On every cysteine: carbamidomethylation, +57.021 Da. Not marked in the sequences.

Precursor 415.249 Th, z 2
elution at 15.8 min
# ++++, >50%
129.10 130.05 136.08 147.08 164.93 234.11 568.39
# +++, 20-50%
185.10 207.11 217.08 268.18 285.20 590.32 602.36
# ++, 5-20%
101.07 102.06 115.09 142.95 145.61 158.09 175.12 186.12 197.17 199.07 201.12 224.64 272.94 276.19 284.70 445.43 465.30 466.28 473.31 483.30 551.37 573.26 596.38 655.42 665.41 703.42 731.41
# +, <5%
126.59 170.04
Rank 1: KRPTISQ (confident, 99%)
Modifications: none | Theoretical neutral mass: 828.4818 Da | Share of listed intensity explained: 49% | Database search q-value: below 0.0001 | Precursor neutral mass: 828.483 Da
Explained peaks:
101.07 → imm(Q)
130.05 → y1-NH3+
147.08 → y1+
201.12 → internal IS
217.08 → y2-NH3+
234.11 → y2+
268.18 → b2-NH3+
285.20 → b2+
465.30 → b4-H2O+
466.28 → b4-NH3+
483.30 → b4+
568.39 → a5+
596.38 → b5+
665.41 → b6-H2O+

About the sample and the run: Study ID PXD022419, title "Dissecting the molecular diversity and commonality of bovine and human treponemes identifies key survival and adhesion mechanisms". Sample conditions: material: cell pellet. The protease here was trypsin. Which instrument? Q Exactive.